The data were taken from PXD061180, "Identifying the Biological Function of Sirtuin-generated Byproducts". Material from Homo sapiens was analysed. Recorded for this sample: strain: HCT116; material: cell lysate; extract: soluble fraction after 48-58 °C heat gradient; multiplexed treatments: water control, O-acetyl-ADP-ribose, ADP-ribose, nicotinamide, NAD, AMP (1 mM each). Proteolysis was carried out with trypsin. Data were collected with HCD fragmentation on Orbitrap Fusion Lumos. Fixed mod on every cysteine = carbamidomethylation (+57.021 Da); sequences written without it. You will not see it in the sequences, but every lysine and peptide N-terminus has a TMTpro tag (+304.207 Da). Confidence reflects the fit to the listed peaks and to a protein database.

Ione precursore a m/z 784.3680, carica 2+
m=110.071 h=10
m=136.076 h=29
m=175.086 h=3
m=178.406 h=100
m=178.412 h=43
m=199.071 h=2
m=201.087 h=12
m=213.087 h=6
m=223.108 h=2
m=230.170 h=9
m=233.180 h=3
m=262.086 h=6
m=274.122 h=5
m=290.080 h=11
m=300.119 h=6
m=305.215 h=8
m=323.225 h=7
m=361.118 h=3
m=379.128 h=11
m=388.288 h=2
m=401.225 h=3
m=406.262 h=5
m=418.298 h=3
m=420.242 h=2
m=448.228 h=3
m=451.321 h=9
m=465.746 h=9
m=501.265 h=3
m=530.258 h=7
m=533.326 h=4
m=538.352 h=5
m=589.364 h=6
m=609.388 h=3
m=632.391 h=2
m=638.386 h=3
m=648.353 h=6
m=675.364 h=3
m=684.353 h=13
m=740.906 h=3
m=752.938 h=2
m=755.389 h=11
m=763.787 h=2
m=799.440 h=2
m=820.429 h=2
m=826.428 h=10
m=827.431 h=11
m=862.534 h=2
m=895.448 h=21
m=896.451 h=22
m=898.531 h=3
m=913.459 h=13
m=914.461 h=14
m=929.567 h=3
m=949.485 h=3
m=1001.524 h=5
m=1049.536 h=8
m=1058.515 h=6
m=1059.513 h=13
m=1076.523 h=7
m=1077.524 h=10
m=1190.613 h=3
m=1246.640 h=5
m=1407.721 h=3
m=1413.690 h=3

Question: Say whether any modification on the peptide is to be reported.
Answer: Nope.

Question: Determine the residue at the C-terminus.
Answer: Alanine [A].

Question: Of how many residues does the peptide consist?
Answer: A total of 11 residues.

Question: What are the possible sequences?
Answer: TYDAASYICEA (0.99)

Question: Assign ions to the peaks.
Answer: {"Imm-Y": 136.076, "y2-H2O": 201.087, "whole tag": 305.215, "y3-H2O": 361.118, "y3": 379.128, "b1": 406.262, "b3": 684.353, "b4": 755.389, "b5": 826.428, "b6-H2O": 895.448, "b6-H2O M+1": 896.451, "b6": 913.459, "b6 M+1": 914.461, "b7-H2O": 1058.515, "b7": 1076.523}